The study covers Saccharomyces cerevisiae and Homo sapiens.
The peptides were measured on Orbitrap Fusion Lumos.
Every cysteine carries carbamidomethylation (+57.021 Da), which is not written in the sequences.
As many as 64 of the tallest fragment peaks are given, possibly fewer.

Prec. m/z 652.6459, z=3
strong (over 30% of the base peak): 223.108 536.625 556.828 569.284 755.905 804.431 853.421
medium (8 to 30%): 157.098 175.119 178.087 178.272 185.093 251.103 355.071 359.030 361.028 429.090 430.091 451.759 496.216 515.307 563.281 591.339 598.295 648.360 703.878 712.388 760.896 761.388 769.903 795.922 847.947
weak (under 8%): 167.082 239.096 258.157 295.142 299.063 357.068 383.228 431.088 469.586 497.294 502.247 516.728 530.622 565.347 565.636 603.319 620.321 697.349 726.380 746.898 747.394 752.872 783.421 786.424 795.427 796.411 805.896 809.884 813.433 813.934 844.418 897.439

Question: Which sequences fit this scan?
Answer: YSPSQNS(ph)PIHHIPSRR
ID confidence: 0.99
Runners-up: none found

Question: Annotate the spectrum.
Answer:
y14-H3PO4^2+: 804.43
y14^3+: 569.28
a2: 223.11
y13-H3PO4^2+: 755.91
y9^2+: 556.83
y14^2+: 853.42
y11-H3PO4^2+: 648.36
y4: 515.31
b2: 251.10
y12-H3PO4^2+: 712.39
y15-H3PO4^2+: 847.95
y1: 175.12
y10-H3PO4^2+: 591.34
internal-SP: 185.09
internal-SP-CO: 157.10
y15^3+: 598.30
y7^2+: 451.76
y4-H2O: 497.29
y4^2+: 258.16
y12-NH3^2+: 752.87
y6^2+: 383.23
y11^2+: 697.35
y14-H2O^2+: 844.42
internal-SP-H2O: 167.08